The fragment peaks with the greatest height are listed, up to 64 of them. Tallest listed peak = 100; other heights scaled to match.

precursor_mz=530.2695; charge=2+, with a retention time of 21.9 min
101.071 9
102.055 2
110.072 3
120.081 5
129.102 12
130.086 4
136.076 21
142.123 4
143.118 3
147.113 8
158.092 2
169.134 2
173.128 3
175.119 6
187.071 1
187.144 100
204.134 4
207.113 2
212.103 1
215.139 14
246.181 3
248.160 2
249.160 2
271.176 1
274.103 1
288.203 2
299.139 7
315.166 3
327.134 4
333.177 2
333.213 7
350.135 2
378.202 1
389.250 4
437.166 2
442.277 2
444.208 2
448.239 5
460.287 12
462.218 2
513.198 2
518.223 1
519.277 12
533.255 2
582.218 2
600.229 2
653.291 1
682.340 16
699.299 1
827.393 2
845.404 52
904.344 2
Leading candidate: TLYYADSVK
Chance of being right: 0.65
Other possibilities: TIYYADSVK, 0.35
Assignments (top candidate): 147.113 [y(1)] | 246.181 [y(2)] | 333.213 [y(3)] | 448.239 [y(4)] | 519.277 [y(5)] | 682.340 [y(6)] | 845.404 [y(7)] | 215.139 [b(2)] | 378.202 [b(3)] | 129.102 [y(1)-18] | 130.086 [y(1)-17] | 827.393 [y(7)-18] | 187.144 [a(2)] | 187.071 [int. AD] | 274.103 [int. ADS] | 299.139 [int. YY-28] | 327.134 [int. YY] | 350.135 [int. YAD] | 437.166 [int. YADS] | 513.198 [int. YYAD] | 136.076 [imm Y]

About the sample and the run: The sample was prepared from Homo sapiens. Fragment ions were generated by HCD.